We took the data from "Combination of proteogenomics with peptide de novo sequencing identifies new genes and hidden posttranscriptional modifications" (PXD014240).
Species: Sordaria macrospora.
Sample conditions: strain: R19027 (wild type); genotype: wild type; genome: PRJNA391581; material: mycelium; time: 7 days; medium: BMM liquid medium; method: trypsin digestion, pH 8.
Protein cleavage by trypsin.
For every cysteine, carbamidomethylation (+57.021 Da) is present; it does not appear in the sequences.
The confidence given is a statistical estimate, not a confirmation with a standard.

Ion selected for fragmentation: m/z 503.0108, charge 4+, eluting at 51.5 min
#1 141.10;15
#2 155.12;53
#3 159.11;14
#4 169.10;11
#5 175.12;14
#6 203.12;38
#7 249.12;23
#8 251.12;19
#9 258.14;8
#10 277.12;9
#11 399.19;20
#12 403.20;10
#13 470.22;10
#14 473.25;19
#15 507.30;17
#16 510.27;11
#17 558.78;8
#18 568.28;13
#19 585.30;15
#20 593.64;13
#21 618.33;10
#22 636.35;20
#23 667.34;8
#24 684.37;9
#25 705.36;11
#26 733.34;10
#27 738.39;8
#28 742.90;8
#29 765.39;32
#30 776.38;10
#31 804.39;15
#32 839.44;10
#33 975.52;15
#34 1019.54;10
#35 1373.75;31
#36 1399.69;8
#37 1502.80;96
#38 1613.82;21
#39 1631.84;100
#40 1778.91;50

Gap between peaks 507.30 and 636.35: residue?
Measured gap 129.05 versus residue mass 129.04: a match to glutamate (E).

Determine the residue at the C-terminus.
R (arginine).

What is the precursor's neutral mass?
It is 2008.014 Da, since (m/z − 1.00728) × 4 gives that value.

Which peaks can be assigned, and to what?
175.12 is y1 +R; 507.30 is y4 +GFK; 636.35 is y5 +E; 765.39 is y6 +E; 975.52 is y8 +PI; 1373.75 is y11 +ERL; 1502.80 is y12 +E; 1631.84 is y13 +E; 1778.91 is y14 +F; 593.64 is y14+++; 618.33 is y5-H2O; 742.90 is y12-H2O++; 1613.82 is y13-H2O; 203.12 is a2; 249.12 is FE-CO internal; 277.12 is FE internal

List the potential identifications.
- VMFEEERLPIEEGFKR (almost certain)

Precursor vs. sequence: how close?
Error +2.6 ppm vs. calculated m/z 503.0095.